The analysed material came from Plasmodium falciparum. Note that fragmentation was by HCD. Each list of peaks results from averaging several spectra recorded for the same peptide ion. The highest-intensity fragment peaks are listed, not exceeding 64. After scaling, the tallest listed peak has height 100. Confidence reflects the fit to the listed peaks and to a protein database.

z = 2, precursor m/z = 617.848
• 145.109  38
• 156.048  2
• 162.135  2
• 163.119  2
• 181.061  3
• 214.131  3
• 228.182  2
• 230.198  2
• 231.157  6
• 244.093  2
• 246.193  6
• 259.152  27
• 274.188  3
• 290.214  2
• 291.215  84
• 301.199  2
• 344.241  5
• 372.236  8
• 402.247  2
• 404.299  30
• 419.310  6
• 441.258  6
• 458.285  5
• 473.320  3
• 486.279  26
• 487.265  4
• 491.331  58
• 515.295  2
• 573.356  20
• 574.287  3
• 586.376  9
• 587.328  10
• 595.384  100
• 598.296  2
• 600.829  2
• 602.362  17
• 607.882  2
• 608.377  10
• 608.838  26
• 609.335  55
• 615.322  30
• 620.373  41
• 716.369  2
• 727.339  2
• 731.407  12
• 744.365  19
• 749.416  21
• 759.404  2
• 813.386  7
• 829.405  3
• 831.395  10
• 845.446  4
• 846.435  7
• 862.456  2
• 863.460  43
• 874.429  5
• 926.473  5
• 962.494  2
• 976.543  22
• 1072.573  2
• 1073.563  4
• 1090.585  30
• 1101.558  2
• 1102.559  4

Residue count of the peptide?
8 amino acid residues.

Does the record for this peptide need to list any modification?
Yes, it has an iTRAQ 4-plex tag on the N-terminus and an iTRAQ 4-plex tag on K8.

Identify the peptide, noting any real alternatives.
* (+144.10)-NINEESLK(+144.10) (confidence 99%)

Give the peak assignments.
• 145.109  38 intact tag
• 156.048  2 none
• 162.135  2 none
• 163.119  2 none
• 181.061  3 none
• 214.131  3 none
• 228.182  2 none
• 230.198  2 none
• 231.157  6 a1
• 244.093  2 int(NE)
• 246.193  6 none
• 259.152  27 b1
• 274.188  3 y1-NH3
• 290.214  2 none
• 291.215  84 y1
• 301.199  2 none
• 344.241  5 a2
• 372.236  8 b2
• 402.247  2 none
• 404.299  30 y2
• 419.310  6 none
• 441.258  6 none
• 458.285  5 a3
• 473.320  3 y3-H2O
• 486.279  26 b3
• 487.265  4 none
• 491.331  58 y3
• 515.295  2 none
• 573.356  20 none
• 574.287  3 none
• 586.376  9 none
• 587.328  10 a4
• 595.384  100 none
• 598.296  2 b4-NH3
• 600.829  2 none
• 602.362  17 y4-H2O
• 607.882  2 none
• 608.377  10 none
• 608.838  26 precursor-H2O²⁺
• 609.335  55 precursor-NH3²⁺
• 615.322  30 b4
• 620.373  41 y4
• 716.369  2 a5
• 727.339  2 b5-NH3
• 731.407  12 y5-H2O
• 744.365  19 b5
• 749.416  21 y5
• 759.404  2 none
• 813.386  7 b6-H2O
• 829.405  3 none
• 831.395  10 b6
• 845.446  4 y6-H2O
• 846.435  7 y6-NH3
• 862.456  2 none
• 863.460  43 y6
• 874.429  5 none
• 926.473  5 b7-H2O
• 962.494  2 none
• 976.543  22 y7
• 1072.573  2 none
• 1073.563  4 none
• 1090.585  30 none
• 1101.558  2 none
• 1102.559  4 none